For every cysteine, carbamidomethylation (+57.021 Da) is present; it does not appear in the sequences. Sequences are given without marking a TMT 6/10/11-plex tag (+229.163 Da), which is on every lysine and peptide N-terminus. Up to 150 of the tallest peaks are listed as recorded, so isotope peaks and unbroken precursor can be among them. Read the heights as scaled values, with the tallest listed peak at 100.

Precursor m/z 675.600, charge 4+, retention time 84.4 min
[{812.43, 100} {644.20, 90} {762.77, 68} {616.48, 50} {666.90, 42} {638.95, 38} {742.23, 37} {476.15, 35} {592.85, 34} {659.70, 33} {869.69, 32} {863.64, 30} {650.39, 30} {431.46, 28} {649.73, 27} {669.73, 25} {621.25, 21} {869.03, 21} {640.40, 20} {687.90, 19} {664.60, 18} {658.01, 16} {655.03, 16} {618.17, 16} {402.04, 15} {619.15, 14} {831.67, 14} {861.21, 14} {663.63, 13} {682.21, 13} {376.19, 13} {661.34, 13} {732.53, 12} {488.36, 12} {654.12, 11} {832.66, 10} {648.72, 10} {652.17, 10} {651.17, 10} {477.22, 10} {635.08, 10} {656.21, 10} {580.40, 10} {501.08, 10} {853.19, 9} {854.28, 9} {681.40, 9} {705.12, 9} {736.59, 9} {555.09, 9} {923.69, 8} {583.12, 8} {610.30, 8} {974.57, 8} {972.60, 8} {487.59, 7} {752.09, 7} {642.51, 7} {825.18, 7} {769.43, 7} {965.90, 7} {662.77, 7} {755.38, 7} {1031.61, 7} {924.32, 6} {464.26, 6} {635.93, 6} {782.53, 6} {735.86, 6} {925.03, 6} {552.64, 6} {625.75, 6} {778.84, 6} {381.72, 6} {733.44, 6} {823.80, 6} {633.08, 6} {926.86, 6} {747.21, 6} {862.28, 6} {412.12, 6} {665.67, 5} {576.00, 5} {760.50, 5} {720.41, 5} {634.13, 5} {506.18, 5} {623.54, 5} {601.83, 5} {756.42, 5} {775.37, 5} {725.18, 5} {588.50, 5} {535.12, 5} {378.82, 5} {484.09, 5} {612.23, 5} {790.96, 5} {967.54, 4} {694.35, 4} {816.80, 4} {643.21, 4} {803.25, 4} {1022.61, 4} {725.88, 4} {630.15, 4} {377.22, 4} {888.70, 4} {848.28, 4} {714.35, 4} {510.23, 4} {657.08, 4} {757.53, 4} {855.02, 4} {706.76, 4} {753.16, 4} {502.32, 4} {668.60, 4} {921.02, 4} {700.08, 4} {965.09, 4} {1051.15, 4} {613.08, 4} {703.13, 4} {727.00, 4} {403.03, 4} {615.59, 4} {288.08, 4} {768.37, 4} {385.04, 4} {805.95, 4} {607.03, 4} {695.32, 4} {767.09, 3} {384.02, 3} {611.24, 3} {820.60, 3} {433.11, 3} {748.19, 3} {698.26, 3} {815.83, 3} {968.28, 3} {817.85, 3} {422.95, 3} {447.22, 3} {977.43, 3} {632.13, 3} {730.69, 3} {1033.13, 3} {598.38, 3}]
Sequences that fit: {"EFLQNLDALHDHLATIYPGM(ox)R": "85%"}
Mods: oxidation on M20 | Chemical formula: C118[13C]4H188N31[15N]O35S | Calculated monoisotopic mass: 2698.3740 Da | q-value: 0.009 | Residues the ladder does not order: E1-F2, L3-L6, D7-L13, T15-Y17, P18-R21
Ions assigned: 476.15 y4, 477.22 y4 isotope, 506.18 b2, 592.85 b13 3+, 616.48 b14 3+, 621.25 y5-H2O, 742.23 b17 3+, 863.64 y15 2+

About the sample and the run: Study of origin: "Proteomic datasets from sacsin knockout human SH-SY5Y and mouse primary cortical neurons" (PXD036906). The sample originates from Mus musculus. enzyme=trypsin. Ions fragmented via CID. MS2 resolution: low (0.5 m/z tolerance).